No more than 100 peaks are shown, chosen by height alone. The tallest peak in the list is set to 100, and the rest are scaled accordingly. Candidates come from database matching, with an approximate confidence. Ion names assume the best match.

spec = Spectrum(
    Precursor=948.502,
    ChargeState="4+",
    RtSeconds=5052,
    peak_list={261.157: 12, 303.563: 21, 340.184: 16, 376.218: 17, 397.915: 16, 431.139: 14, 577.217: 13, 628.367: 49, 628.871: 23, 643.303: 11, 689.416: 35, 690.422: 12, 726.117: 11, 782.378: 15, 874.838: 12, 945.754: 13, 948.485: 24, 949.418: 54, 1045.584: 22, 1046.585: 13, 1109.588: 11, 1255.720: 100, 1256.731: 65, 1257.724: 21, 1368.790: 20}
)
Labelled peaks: 1255.72 (y11); 1256.73 (y11 iso1); 628.37 (y11^2+); 689.42 (y6); 628.87 (y11^2+ iso1); 1045.58 (y9); 1257.72 (y11 iso2); 376.22 (y3); 340.18 (int PLE); 782.38 (b14^2+); 431.14 (b4); 1046.59 (y9 iso1); 690.42 (y6 iso1); 261.16 (int LF); 643.30 (b12-H2O^2+)
Candidate: DAEDVYGLKNPTLFIFAENDAVIPLEQVSLLTQK (prob. 0.60)

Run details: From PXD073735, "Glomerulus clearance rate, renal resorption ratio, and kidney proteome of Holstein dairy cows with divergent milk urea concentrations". This sample is of Bos taurus origin. The sample: strain: German Holstein; material: kidney cortex and medulla; medium: total mixed ration, 15% crude protein. The proteins had been digested by trypsin. MS instrument: Q Exactive HF.